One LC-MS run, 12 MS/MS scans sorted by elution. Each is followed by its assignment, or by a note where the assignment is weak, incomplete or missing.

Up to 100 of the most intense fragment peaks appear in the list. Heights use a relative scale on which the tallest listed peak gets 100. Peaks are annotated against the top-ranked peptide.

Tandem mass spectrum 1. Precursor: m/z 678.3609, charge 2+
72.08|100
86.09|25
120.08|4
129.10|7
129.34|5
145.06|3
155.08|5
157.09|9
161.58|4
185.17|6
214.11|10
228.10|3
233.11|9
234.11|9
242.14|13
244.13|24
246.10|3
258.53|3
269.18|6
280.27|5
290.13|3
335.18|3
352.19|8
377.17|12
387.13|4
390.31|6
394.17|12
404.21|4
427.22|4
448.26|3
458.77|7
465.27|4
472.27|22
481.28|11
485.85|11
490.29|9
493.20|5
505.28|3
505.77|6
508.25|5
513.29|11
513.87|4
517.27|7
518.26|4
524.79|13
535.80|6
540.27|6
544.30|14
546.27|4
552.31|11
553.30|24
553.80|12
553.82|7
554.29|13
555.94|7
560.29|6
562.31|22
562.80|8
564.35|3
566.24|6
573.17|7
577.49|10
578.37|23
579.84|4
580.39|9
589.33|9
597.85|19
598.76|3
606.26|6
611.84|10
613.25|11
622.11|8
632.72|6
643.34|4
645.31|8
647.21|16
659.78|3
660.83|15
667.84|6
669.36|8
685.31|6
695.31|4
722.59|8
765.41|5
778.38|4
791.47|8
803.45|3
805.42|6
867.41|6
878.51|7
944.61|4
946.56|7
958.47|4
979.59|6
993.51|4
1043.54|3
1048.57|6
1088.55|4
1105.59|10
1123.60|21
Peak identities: 233.11: y2, 290.13: y3, 377.17: y4, 352.19: b3, 578.37: b5, 791.47: b7, 878.51: b8, 1123.60: b11, 562.31: b11++, 611.84: b12++, 481.28: b9-H2O++, 1048.57: b10-H2O, 524.79: b10-H2O++, 1105.59: b11-H2O, 553.30: b11-H2O++, 553.80: b11-NH3++, 669.36: precursor-H2O++, 244.13: internal-SGV, 72.08: imm(V), 86.09: imm(L/I)
Likeliest peptide: ITHLIVNSTSGVD (tentative, 50%); alternatively ITHIIVNSTSGVD (tentative, 50%)
These differ only by I and L, which have the same mass.

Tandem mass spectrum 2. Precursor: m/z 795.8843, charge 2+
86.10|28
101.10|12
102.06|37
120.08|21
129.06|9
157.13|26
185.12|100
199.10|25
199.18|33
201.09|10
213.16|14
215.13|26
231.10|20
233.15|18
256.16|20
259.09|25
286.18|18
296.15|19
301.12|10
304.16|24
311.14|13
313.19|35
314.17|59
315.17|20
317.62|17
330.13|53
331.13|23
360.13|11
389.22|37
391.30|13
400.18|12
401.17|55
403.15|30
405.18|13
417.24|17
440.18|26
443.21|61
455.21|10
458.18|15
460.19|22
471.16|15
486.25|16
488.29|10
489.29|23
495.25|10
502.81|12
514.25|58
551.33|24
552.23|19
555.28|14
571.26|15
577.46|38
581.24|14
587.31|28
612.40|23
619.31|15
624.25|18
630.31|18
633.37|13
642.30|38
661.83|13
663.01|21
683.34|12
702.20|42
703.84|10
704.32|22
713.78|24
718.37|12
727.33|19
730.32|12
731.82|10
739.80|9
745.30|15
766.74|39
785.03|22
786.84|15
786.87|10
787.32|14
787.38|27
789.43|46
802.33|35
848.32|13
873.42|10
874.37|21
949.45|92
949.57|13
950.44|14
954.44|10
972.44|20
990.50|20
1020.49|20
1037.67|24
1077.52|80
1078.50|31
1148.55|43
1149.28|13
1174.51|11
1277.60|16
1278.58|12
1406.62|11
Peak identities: nothing assigned
Likeliest peptide: no peptide assigned

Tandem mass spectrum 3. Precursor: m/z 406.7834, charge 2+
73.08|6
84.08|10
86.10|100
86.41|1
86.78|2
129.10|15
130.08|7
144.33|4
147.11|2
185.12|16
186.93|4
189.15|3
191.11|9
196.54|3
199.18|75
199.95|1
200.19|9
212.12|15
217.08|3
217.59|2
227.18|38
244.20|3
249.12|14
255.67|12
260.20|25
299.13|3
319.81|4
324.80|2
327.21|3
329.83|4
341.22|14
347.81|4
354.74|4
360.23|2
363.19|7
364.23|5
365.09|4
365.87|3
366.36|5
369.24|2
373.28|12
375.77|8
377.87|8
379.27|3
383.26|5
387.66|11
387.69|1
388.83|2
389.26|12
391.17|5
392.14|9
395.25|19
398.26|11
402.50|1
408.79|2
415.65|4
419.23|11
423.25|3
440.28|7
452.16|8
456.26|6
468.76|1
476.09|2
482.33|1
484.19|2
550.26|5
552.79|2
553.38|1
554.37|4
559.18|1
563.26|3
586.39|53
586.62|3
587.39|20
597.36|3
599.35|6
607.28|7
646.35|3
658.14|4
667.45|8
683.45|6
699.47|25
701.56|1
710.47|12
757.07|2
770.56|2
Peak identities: nothing assigned
Likeliest peptide: unidentified

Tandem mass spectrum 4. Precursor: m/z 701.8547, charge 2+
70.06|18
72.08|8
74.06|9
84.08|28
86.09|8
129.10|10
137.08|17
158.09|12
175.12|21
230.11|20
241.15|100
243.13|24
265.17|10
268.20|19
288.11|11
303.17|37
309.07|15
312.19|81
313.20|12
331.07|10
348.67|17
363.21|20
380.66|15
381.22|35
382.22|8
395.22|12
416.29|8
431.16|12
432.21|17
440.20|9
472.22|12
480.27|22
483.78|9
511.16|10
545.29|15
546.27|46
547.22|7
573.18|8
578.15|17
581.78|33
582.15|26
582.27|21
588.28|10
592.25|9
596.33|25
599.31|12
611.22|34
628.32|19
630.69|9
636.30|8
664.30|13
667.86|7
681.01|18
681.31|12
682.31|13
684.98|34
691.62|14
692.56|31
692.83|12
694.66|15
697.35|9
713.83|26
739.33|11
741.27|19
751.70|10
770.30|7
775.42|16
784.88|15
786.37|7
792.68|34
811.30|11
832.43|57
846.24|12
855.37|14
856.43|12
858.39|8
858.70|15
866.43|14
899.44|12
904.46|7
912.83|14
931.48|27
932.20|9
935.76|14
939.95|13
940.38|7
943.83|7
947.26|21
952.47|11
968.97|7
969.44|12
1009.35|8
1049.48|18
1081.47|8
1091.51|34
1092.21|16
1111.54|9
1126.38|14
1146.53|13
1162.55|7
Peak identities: 175.12: y1, 303.17: y2, 432.21: y3, 832.43: y7, 931.48: y8, 1091.51: y9, 546.27: y9++, 1162.55: y10, 581.78: y10++, 241.15: b2, 312.19: b3, 472.22: b4, 628.32: b6, 858.39: b8, 158.09: y1-NH3, 739.33: b7-H2O, 692.83: precursor-H2O++, 72.08: imm(V), 74.06: imm(T)
Likeliest peptide: [+27.9949]-VIAC[+57.0215]VGETLEQR (fairly confident, 85%)
Modified residues: formylation on the N-terminus and carbamidomethylation on C4 | Precursor mass error: +1.9 ppm | Share of listed intensity explained: 32% | Backbone bonds with an ion: 9 of 11

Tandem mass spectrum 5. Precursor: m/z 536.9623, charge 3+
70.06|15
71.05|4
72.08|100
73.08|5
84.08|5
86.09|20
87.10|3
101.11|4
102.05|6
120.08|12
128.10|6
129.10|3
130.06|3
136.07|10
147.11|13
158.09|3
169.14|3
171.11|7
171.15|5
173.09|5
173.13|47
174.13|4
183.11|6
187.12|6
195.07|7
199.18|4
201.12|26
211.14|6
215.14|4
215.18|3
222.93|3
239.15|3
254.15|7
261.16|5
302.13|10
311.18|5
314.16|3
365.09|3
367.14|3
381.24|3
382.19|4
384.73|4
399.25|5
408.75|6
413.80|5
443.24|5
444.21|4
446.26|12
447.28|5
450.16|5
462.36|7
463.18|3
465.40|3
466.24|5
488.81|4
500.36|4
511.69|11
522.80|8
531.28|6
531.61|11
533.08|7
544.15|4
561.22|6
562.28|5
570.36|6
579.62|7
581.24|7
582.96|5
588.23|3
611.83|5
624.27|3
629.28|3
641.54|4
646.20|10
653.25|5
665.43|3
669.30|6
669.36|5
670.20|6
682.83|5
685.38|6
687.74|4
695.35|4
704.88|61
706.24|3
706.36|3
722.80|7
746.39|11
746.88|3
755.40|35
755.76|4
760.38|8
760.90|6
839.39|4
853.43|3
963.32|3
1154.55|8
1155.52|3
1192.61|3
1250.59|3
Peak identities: 147.11: y1, 570.36: y5, 685.38: y6, 669.36: y12++, 704.88: y13++, 755.40: y14++, 201.12: b2, 853.43: b8, 1250.59: b12, 129.10: y1-H2O, 746.39: y14-H2O++, 746.88: y14-NH3++, 183.11: b2-H2O, 254.15: b3-H2O, 173.13: a2, 531.28: precursor-NH3+++, 173.09: internal-TA, 261.16: internal-LF, 70.06: imm(P), 72.08: imm(V), 84.08: imm(K-NH3), 86.09: imm(L/I), 120.08: imm(F)
Likeliest peptide: VTAELLFGADNPVIK + a sodium ion in place of a proton (+21.982 Da) (site open) (fairly confident, 90%)

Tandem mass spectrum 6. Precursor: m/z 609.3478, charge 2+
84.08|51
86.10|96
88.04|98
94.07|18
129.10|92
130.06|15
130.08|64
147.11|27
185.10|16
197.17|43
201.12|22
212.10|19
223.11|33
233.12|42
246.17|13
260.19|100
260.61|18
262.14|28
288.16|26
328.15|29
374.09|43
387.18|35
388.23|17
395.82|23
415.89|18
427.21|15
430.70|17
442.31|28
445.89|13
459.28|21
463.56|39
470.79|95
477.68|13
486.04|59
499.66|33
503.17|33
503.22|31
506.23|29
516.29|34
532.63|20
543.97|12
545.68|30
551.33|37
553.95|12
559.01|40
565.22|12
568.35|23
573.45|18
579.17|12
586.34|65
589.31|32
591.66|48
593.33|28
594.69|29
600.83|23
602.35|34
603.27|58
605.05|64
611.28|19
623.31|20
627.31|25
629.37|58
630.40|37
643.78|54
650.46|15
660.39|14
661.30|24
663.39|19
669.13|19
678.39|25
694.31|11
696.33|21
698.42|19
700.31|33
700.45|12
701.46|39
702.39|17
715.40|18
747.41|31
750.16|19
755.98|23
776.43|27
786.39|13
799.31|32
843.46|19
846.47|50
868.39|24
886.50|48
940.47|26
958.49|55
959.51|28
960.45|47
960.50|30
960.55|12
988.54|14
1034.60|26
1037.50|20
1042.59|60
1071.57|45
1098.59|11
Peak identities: 147.11: y1, 260.19: y2, 589.31: y5, 702.39: y6, 185.10: b1, 516.29: b4, 629.37: b5, 843.46: b7, 958.49: b8, 1071.57: b9, 130.08: y1-NH3, 940.47: b8-H2O, 600.83: precursor-NH3++, 86.10: imm(L/I), 88.04: imm(D)
Likeliest peptide: [+27.9949]-RFALLVDDLK (tentative, 55%)

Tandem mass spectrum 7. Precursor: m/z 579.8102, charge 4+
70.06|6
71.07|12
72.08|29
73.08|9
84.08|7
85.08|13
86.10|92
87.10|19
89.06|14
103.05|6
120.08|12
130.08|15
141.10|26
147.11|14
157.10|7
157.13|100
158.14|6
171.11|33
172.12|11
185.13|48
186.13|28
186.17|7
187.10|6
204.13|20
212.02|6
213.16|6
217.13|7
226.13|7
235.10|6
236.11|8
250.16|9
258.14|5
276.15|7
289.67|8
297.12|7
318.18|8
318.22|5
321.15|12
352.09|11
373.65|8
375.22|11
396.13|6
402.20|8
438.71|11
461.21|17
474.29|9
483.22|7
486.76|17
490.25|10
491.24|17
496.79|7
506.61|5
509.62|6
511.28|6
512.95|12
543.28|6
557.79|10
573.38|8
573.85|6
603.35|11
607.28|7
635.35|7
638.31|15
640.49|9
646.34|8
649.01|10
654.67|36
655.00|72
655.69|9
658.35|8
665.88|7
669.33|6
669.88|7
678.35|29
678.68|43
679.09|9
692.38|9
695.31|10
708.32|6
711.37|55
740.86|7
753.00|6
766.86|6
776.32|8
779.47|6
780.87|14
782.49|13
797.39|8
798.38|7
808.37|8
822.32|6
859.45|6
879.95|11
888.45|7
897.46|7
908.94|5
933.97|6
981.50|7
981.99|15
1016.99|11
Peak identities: 147.11: y1, 276.15: y2, 375.22: y3, 474.29: y4, 797.39: y7, 740.86: y14++, 897.46: y17++, 981.50: y19++, 185.13: b2, 130.08: y1-NH3, 258.14: y2-H2O, 888.45: y17-H2O++, 157.13: a2, 72.08: imm(V), 86.10: imm(L/I), 87.10: imm(L/I) isotope
Likeliest peptide: ALVAPASLIAQNAGIEGEVVVEK with a potassium ion in place of a proton (+37.956 Da); the site is not settled (tentative, 40%)

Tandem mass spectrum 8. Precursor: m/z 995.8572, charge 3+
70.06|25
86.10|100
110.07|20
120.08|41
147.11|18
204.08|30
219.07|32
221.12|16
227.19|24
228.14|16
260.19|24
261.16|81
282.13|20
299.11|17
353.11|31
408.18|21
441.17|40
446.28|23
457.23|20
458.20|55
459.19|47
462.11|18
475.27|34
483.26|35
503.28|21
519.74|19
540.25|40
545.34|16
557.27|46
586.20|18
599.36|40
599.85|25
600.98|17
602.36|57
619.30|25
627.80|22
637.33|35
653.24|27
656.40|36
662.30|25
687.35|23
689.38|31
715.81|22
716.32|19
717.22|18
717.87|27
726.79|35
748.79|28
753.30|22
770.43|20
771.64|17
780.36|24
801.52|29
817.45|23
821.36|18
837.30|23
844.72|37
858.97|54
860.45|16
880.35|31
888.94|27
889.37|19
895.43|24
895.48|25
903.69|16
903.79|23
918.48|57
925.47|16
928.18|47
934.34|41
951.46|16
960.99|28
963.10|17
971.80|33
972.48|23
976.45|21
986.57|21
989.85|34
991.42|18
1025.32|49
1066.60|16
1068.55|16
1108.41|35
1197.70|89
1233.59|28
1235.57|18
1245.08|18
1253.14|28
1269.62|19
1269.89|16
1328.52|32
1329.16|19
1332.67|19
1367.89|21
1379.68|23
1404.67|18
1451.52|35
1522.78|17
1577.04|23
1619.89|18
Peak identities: 147.11: y1, 260.19: y2, 602.36: y6, 689.38: y7, 817.45: y8, 918.48: y9, 1619.89: y16, 858.97: y17++, 261.16: b2, 895.43: b16-NH3++, 989.85: precursor-NH3+++, 70.06: imm(P), 86.10: imm(L/I), 120.08: imm(F)
Likeliest peptide: FIEVFKDQNFPPGSSILFTQSPTGSLK isolated at M+1 (tentative, 40%); alternatively FIEVFKDQN[+0.9840]FPPGSSILFTQSPTGSLK (doubtful, 25%); alternatively FIEVFKDQ[+0.9840]NFPPGSSILFTQSPTGSLK (doubtful, 5%)
Either deamidation, or the instrument picked a heavier isotope.

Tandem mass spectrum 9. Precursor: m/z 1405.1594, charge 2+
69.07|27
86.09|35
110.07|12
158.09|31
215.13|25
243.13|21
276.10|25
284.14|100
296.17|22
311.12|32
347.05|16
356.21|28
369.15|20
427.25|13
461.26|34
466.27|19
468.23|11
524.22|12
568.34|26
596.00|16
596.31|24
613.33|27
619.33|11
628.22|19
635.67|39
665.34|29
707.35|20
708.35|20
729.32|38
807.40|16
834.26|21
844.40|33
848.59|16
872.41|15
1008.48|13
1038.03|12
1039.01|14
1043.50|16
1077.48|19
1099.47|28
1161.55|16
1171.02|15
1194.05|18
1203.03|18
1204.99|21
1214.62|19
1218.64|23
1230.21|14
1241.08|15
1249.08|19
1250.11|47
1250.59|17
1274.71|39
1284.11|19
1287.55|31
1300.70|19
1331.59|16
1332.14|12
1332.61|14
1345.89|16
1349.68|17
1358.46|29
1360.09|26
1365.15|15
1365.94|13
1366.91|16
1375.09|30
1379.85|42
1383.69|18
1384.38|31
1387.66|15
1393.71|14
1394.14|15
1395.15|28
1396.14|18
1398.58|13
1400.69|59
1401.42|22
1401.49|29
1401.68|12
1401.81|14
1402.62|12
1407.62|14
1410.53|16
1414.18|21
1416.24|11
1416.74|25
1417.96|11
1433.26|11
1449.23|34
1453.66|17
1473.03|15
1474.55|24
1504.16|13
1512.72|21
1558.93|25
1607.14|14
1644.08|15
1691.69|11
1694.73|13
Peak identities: 311.12: y2, 707.35: y5, 844.40: y6, 1284.11: y21++, 243.13: b2, 427.25: b4, 613.33: b5, 1008.48: b8, 1250.11: b21++, 1099.47: y9-NH3, 1332.14: y22-NH3++, 296.17: b3-H2O, 1241.08: b21-H2O++, 1396.14: precursor-H2O++
Likeliest peptide: EIALWFPEGTVNWQSNAHPWIYE + a sodium ion in place of a proton (+21.982 Da) (site open) (doubtful, 25%)

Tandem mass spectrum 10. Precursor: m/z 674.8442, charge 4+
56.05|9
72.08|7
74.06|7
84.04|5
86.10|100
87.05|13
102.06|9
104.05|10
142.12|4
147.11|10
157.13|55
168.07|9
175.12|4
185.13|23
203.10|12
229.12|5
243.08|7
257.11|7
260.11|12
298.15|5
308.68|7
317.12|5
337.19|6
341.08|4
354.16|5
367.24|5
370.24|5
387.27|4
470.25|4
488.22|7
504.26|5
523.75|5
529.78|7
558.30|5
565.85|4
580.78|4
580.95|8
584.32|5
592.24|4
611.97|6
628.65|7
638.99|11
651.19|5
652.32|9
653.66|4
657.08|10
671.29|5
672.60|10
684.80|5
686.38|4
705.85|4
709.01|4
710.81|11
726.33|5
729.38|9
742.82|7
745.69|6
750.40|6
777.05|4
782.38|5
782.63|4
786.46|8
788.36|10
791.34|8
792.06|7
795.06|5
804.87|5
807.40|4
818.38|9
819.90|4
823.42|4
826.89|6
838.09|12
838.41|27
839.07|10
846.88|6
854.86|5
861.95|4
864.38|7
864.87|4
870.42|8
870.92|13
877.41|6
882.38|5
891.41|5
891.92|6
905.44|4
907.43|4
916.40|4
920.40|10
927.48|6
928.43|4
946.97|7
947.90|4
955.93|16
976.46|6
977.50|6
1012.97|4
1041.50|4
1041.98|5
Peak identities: nothing assigned
Likeliest peptide: unassigned

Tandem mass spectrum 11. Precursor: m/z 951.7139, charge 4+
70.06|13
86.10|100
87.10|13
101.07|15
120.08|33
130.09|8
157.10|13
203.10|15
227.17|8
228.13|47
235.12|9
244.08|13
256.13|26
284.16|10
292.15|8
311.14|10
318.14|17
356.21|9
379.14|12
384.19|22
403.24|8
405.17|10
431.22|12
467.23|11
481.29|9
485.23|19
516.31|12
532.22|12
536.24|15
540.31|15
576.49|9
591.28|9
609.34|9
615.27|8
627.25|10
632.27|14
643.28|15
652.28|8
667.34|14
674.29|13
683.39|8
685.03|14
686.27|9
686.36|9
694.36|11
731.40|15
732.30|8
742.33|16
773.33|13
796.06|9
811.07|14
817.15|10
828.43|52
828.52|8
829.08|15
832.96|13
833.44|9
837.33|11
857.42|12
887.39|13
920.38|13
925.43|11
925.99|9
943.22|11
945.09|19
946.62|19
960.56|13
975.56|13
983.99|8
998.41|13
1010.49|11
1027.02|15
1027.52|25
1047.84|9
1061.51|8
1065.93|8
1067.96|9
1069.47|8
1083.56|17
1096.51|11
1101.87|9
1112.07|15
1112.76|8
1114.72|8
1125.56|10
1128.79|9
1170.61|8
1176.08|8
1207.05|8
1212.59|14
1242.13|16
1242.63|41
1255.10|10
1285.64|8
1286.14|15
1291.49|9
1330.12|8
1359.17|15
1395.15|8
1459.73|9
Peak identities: 960.56: y10, 516.31: y11++, 609.34: y12++, 832.96: y16++, 925.99: y17++, 1027.02: y19++, 1083.56: y20++, 1112.07: y21++, 796.06: y22+++, 1242.13: y23++, 828.43: y23+++, 1285.64: y24++, 857.42: y24+++, 1359.17: y25++, 256.13: b2, 384.19: b3, 485.23: b4, 887.39: b7, 130.09: y1-NH3, 627.25: b5-H2O, 998.41: b8-H2O, 1069.47: b9-H2O, 228.13: a2, 70.06: imm(P), 86.10: imm(L/I), 101.07: imm(Q), 120.08: imm(F), 1027.52: y19++ isotope, 1242.63: y23++ isotope, 1286.14: y24++ isotope
Likeliest peptide: [+27.9949]-NIQTC[+57.0215]LEEAFSPYGISDWNSVFWAPHPGGAAIIK (tentative, 40%)

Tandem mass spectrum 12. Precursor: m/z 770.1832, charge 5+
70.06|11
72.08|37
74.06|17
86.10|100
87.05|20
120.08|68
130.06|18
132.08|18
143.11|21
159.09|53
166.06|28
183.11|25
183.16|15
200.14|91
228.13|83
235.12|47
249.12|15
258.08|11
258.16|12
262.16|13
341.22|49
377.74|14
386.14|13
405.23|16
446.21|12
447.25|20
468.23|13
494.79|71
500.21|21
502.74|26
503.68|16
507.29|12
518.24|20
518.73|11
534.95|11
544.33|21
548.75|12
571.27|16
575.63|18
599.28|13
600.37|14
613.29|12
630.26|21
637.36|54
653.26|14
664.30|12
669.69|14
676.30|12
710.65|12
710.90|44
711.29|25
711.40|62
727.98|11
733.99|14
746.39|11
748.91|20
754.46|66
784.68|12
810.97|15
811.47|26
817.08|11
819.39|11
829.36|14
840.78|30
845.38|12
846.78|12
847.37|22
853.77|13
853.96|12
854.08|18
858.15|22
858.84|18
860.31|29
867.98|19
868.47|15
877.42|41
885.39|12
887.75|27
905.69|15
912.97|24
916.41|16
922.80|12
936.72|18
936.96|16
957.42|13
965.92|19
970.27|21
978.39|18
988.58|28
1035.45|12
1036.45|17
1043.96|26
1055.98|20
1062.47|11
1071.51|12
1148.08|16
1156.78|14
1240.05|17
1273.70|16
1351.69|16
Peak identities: 754.46: y8, 377.74: y8++, 988.58: y10, 494.79: y10++, 544.33: y11++, 1273.70: y12, 637.36: y12++, 710.90: y13++, 868.47: y16++, 746.39: y20+++, 846.78: y23+++, 228.13: b2, 87.05: a1, 200.14: a2, 70.06: imm(P), 72.08: imm(V), 74.06: imm(T), 86.10: imm(L/I), 120.08: imm(F), 159.09: imm(W), 711.40: y13++ isotope
Likeliest peptide: NIQTC[+57.0215]LEEAFTPFGISDWN[+0.9840]SLFWVPHPGGAAILR isolated at M+2 (doubtful, 35%); alternatively NIQ[+0.9840]TC[+57.0215]LEEAFTPFGISDWNSLFWVPHPGGAAILR isolated at M+2 (doubtful, 20%); alternatively NIQTC[+57.0215]LEEAFTPFGISDWNSLFWVPHPGGAAILR isolated at M+3 (doubtful, 15%); alternatively N[+0.9840]IQTC[+57.0215]LEEAFTPFGISDWNSLFWVPHPGGAAILR isolated at M+2 (doubtful, 10%)
Either deamidation, or the instrument picked a heavier isotope.

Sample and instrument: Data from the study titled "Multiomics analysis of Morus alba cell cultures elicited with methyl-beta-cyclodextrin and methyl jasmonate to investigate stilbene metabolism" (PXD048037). Sampled organism(s): Morus alba. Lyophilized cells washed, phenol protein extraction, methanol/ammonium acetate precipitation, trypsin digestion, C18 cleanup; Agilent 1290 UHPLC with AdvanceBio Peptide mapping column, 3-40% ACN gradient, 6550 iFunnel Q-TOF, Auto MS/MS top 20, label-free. Recorded for this sample: material: suspension culture cells; extract: total protein, phenol extraction, tryptic digest; time: 72 h. Digestion was done with trypsin. Mass spectrometer 6550 iFunnel Q-TOF LC/MS, fragmentation CID.